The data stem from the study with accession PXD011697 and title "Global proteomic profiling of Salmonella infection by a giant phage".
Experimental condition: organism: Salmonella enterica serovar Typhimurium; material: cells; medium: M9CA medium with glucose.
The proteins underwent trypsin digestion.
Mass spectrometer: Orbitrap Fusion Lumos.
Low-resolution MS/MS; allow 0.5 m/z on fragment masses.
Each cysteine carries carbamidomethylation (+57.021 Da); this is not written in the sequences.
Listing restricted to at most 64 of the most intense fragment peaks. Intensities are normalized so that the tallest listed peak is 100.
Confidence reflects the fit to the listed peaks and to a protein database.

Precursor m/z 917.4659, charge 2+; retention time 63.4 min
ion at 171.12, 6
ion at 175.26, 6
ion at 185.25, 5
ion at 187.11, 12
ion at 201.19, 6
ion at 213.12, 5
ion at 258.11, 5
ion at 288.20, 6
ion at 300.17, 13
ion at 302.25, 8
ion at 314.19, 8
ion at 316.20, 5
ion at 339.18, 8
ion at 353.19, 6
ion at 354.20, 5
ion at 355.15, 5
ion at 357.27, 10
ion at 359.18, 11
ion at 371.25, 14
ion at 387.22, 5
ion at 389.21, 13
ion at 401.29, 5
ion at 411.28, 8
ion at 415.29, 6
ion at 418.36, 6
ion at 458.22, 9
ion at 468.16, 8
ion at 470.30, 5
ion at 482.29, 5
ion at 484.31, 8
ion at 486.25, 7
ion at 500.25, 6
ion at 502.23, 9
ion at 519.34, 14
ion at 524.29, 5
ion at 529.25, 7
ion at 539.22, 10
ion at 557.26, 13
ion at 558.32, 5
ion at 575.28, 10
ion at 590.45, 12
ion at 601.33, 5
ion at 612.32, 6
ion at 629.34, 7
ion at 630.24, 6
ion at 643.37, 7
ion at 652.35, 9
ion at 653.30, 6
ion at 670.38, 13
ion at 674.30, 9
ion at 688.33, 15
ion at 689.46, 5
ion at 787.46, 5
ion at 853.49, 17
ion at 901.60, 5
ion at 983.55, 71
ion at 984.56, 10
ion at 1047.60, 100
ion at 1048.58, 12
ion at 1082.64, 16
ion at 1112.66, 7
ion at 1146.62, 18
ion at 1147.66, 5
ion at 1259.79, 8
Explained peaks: y4 = 418.36 | y5 = 519.34 | y6 = 590.45 | y7 = 689.46 | y10 = 1047.60 | y10++ = 524.29 | y11 = 1146.62 | y12 = 1259.79 | b2 = 187.11 | b6 = 575.28 | b7 = 688.33 | b8 = 787.46 | y2-NH3 = 201.19 | y3-NH3 = 314.19 | y4-NH3 = 401.29 | y5-NH3 = 502.23 | b4-H2O = 357.27 | b5-H2O = 486.25 | b6-H2O = 557.26 | b7-H2O = 670.38 | b6-H2O isotope = 558.32 | y10 isotope = 1048.58 | y11 isotope = 1147.66
Leading candidate: GESTEALVPNM[+15.9949]VATSLAK
P(correct): 90%
Close rivals: none found
Modified residues: oxidation on M11 | Elemental formula: C77H132N20O29S | Backbone bonds with an ion: 8 of 17 | Observed mass: 1832.917 Da | Residues the ladder does not order: G1-E2, S3-A6, P9-M11, S15-K18